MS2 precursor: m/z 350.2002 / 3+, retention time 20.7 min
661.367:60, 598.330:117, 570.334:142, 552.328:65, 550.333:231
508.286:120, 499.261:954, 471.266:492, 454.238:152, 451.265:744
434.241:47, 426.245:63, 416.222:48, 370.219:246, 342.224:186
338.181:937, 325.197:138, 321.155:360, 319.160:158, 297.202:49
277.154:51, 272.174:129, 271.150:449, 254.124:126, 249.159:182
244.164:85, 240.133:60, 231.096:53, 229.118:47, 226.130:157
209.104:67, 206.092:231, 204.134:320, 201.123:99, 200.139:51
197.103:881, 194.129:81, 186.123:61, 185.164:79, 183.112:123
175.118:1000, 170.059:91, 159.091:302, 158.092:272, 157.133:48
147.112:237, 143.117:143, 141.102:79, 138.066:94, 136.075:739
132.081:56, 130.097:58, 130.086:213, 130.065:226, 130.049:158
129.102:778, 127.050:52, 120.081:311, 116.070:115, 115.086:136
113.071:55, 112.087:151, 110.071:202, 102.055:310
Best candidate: (cam)-GRVEVLYR [0.70]
Marked peaks:
661.367:60 y5-H2O, 598.330:117 b5, 570.334:142 a5, 552.328:65 none, 550.333:231 y4
508.286:120 none, 499.261:954 b4, 471.266:492 a4, 454.238:152 none, 451.265:744 y3
434.241:47 y3-NH3, 426.245:63 none, 416.222:48 none, 370.219:246 b3, 342.224:186 a3
338.181:937 y2, 325.197:138 none, 321.155:360 y2-NH3, 319.160:158 none, 297.202:49 none
277.154:51 int. LY, 272.174:129 none, 271.150:449 b2, 254.124:126 b2-NH3, 249.159:182 int. LY-CO
244.164:85 none, 240.133:60 none, 231.096:53 none, 229.118:47 int. VE, 226.130:157 none
209.104:67 none, 206.092:231 none, 204.134:320 none, 201.123:99 int. VE-CO, 200.139:51 none
197.103:881 none, 194.129:81 none, 186.123:61 none, 185.164:79 none, 183.112:123 none
175.118:1000 y1, 170.059:91 none, 159.091:302 none, 158.092:272 y1-NH3, 157.133:48 none
147.112:237 none, 143.117:143 none, 141.102:79 none, 138.066:94 none, 136.075:739 imm Y
132.081:56 none, 130.097:58 none, 130.086:213 none, 130.065:226 none, 130.049:158 none
129.102:778 none, 127.050:52 none, 120.081:311 none, 116.070:115 none, 115.086:136 none
113.071:55 none, 112.087:151 imm R-NH3, 110.071:202 none, 102.055:310 imm E

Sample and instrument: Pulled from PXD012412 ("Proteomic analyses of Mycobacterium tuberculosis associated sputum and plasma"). The study covers Mycobacterium tuberculosis and Homo sapiens. Proteomic survey of sputum and blood plasma from people with active tuberculosis, latent tuberculosis and healthy individuals, aiming to find biomarkers that distinguish infection outcomes. The sample: extract: FASP tryptic digest. Protease for the digest: trypsin. The spectra come from Q Exactive, and fragmentation was by HCD.